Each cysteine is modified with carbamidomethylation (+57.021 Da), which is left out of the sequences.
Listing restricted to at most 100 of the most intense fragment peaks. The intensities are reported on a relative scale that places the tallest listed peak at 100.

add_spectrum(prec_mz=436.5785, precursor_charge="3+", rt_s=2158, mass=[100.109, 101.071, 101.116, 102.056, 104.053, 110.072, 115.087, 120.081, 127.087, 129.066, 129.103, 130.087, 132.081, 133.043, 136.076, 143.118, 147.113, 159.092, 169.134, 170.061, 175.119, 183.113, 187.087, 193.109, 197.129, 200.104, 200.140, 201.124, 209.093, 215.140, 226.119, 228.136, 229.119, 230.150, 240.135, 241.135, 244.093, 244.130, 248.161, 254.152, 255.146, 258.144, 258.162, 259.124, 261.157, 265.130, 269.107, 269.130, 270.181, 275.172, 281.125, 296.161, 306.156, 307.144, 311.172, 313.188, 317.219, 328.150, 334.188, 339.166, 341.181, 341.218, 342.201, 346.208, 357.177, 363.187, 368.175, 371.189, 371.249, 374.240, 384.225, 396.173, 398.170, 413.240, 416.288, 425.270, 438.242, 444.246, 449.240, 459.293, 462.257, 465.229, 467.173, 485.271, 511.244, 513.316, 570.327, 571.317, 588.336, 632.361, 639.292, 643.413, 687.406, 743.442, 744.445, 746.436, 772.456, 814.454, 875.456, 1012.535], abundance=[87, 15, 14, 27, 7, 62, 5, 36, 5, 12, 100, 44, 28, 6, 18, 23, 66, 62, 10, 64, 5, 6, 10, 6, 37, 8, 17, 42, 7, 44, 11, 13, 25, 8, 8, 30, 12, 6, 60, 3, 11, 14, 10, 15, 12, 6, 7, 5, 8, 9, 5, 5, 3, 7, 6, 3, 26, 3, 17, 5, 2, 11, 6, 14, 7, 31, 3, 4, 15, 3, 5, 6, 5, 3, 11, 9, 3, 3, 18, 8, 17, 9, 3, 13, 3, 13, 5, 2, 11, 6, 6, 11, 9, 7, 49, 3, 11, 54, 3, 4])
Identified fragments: y1-H2O = 129.103, y1 = 147.113, immonium H = 110.072, y1-NH3 = 130.087, b2 = 197.129, immonium E = 102.056, immonium Q = 101.071, y4-NH3 = 485.271, y2 = 261.157, a2 = 169.134, immonium M = 104.053, y2-NH3 = 244.130, y8 = 1012.535, y7 = 875.456, y3 = 374.240, y7 2+ = 438.242
Rank 1: VPVHMIEQINK (98%)
Monoisotopic mass: 1306.7067 Da; Error: +5.3 ppm; Matched intensity: 25%; Backbone bonds with an ion: 6 of 10; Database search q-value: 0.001; Observed mass: 1306.714 Da; Stretches of unproven order: V1-P2, M5-Q8
Further peaks fit a co-eluting peptide: VENLVGIK (2+, m/z 436.27): b2 = 229.119, y3 = 317.219, y4 = 416.288, y6 = 643.413, y7 = 772.456

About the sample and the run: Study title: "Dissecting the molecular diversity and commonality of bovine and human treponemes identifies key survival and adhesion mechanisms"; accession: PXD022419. Recorded for this sample: material: cell pellet. Digestion protease: trypsin. What were the spectra measured on? Q Exactive.